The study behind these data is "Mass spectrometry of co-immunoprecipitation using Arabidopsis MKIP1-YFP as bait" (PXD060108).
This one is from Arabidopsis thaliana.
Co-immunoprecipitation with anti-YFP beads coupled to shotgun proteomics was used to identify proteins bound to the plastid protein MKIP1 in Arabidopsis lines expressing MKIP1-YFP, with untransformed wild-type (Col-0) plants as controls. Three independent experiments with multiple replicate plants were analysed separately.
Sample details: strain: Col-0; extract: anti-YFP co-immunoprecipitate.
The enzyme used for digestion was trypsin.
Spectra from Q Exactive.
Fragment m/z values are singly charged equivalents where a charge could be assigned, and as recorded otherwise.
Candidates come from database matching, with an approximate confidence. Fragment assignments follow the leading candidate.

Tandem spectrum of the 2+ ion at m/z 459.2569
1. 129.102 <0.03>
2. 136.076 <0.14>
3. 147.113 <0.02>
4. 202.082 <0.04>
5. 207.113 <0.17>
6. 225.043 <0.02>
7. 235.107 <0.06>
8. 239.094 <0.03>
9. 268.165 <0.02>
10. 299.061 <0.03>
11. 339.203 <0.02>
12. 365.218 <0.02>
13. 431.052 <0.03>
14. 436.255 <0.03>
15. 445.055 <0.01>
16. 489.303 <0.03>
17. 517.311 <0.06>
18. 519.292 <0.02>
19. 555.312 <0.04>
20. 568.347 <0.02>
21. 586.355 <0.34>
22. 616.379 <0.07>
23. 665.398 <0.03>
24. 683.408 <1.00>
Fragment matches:
- 147.113: y1 +K
- 489.303: y5
- 586.355: y6 +P
- 683.408: y7 +P
- 235.107: b2 +YA
- 129.102: y1-H2O
- 568.347: y6-H2O
- 665.398: y7-H2O
- 207.113: a2
- 268.165: internal-PGL
- 339.203: internal-PGLA
- 365.218: internal-PPGL
- 436.255: internal-PPGLA
- 136.076: Y immonium
Candidates:
  YAPPGLATK [very high, 99%]
Modifications: none; Elemental formula: C43H68N10O12; Calculated monoisotopic mass: 916.5018 Da; Mass error: -2.8 ppm; Backbone bonds with an ion: 4 of 8; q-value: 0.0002; Residues the ladder does not order: Y1-A2, G5-T8